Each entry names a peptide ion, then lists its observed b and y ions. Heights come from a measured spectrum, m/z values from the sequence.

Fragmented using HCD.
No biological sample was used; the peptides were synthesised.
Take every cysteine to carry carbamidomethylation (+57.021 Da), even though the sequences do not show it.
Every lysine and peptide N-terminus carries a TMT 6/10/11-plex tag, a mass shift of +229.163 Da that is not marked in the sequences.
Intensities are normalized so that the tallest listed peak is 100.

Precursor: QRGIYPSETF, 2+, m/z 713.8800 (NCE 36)
(166.086, 69) = y1|(267.134, 55) = y2|(358.229, 10) = b1|(424.253, 55) = b5^2|(472.779, 39) = b6^2|(514.330, 13) = b2|(516.295, 54) = b7^2|(571.351, 12) = b3|(580.261, 24) = y5|(580.817, 100) = b8^2
(631.341, 30) = b9^2|(684.435, 36) = b4|(743.325, 9) = y6|(847.499, 76) = b5|(1031.583, 25) = b7|(1160.626, 38) = b8

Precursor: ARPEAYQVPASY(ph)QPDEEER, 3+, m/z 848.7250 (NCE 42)
(175.119, 27) = y1|(301.207, 3) = b1|(304.162, 24) = y2|(342.206, 14) = b4^2|(377.724, 10) = b5^2|(433.204, 12) = y3|(457.308, 8) = b2|(459.256, 22) = b6^2|(523.285, 100) = b7^2|(562.247, 42) = y4
(572.819, 18) = b8^2|(621.346, 2) = b9^2|(656.864, 4) = b10^2|(677.274, 6) = y5|(683.404, 8) = b4|(700.380, 1) = b11^2|(754.441, 6) = b5|(774.326, 38) = y6|(902.385, 5) = y7|(917.504, 20) = b6
(1045.563, 29) = b7|(1144.631, 7) = b8|(1145.415, 3) = y8|(1232.447, 8) = y9|(1303.484, 10) = y10|(1400.537, 15) = y11

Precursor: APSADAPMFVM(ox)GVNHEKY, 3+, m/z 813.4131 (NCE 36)
(301.207, 39) = b1|(398.260, 2) = b2|(403.224, 14) = y4^2|(460.245, 6) = y5^2|(485.292, 6) = b3|(509.780, 1) = y6^2|(538.290, 7) = y7^2|(539.339, 38) = y2|(556.329, 10) = b4|(611.808, 4) = y8^2
(661.342, 1) = y9^2|(668.382, 34) = y3|(671.356, 78) = b5|(742.393, 100) = b6|(805.441, 22) = y4|(839.446, 6) = b7|(848.923, 1) = y12^2|(884.442, 2) = y13^2|(919.484, 23) = y5|(970.487, 38) = b8
(1018.552, 4) = y6|(1075.573, 14) = y7|(1117.555, 15) = b9|(1216.623, 5) = b10|(1222.609, 2) = y8

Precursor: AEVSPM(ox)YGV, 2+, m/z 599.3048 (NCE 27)
(118.086, 2) = y1|(175.108, 10) = y2|(338.171, 32) = y3|(430.250, 4) = b2|(485.206, 2) = y4|(529.318, 15) = b3|(582.259, 17) = y5|(616.350, 84) = b4|(860.439, 100) = b6|(1023.502, 6) = b7

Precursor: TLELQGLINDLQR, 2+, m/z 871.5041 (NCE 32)
(175.119, 2) = y1|(303.178, 1) = y2|(331.218, 2) = b1|(416.262, 5) = y3|(436.253, 1) = y7^2|(444.302, 1) = b2|(531.289, 1) = y4|(573.345, 4) = b3|(645.331, 1) = y5|(686.429, 2) = b4
(758.416, 1) = y6|(814.487, 2) = b5|(871.500, 100) = y7|(928.521, 2) = y8|(984.593, 2) = b7|(1056.580, 1) = y9|(1097.677, 1) = b8|(1169.664, 2) = y10|(1211.720, 1) = b9|(1298.706, 1) = y11
(1326.747, 2) = b10|(1411.790, 1) = y12|(1439.831, 1) = b11|(1567.889, 1) = b12

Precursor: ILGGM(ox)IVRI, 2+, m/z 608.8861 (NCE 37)
(132.102, 3) = y1|(288.203, 8) = y2|(343.254, 100) = b1|(387.271, 10) = y3|(456.338, 42) = b2|(500.355, 12) = y4|(513.360, 11) = b3|(543.339, 15) = b8^2|(570.381, 34) = b4|(717.417, 42) = b5
(761.434, 19) = y7|(830.501, 22) = b6|(874.518, 18) = y8|(929.569, 3) = b7

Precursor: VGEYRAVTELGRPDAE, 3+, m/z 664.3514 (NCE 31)
(148.060, 10) = y1|(219.098, 7) = y2|(329.239, 14) = b1|(386.260, 3) = b2|(417.737, 29) = b5^2|(431.177, 23) = y4|(453.256, 9) = b6^2|(502.790, 4) = b7^2|(515.303, 100) = b3|(553.314, 6) = b8^2
(617.835, 32) = b9^2|(644.300, 10) = y6|(674.377, 14) = b10^2|(678.366, 6) = b4|(702.888, 10) = b11^2|(738.876, 88) = y13^2|(757.384, 19) = y7|(831.908, 9) = y15^2|(834.467, 6) = b5|(886.427, 7) = y8
(987.474, 10) = y9

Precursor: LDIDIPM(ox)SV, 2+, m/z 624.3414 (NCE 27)
(118.086, 1) = y1|(205.118, 13) = y2|(352.154, 2) = y3|(449.206, 60) = y4|(458.281, 2) = b2|(562.291, 1) = y5|(571.365, 2) = b3|(686.392, 36) = b4|(799.476, 100) = b5|(1043.564, 7) = b7

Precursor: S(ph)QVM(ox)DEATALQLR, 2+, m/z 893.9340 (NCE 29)
(175.119, 65) = y1|(288.203, 15) = y2|(397.169, 82) = b1|(416.262, 23) = y3|(525.227, 9) = b2|(529.346, 19) = y4|(600.383, 22) = y5|(624.296, 35) = b3|(701.430, 22) = y6|(771.331, 8) = b4
(772.468, 43) = y7|(886.358, 28) = b5|(901.510, 100) = y8|(1015.401, 6) = b6|(1016.537, 27) = y9|(1086.438, 7) = b7|(1163.573, 15) = y10|(1262.641, 8) = y11|(1390.699, 19) = y12

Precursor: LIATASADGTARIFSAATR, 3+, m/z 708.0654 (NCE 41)
(175.119, 52) = y1|(343.254, 54) = b1|(347.204, 3) = y3|(418.241, 4) = y4|(456.338, 30) = b2|(496.785, 4) = y9^2|(505.273, 11) = y5|(527.375, 23) = b3|(575.820, 100) = y11^2|(628.423, 19) = b4
(652.341, 23) = y6|(699.460, 14) = b5|(712.368, 5) = y14^2|(747.887, 4) = y15^2|(765.425, 17) = y7|(786.492, 6) = b6|(833.929, 9) = y17^2|(852.978, 7) = b15^2|(888.496, 7) = b16^2|(890.471, 10) = y18^2
(972.556, 16) = b8|(974.539, 6) = b18^2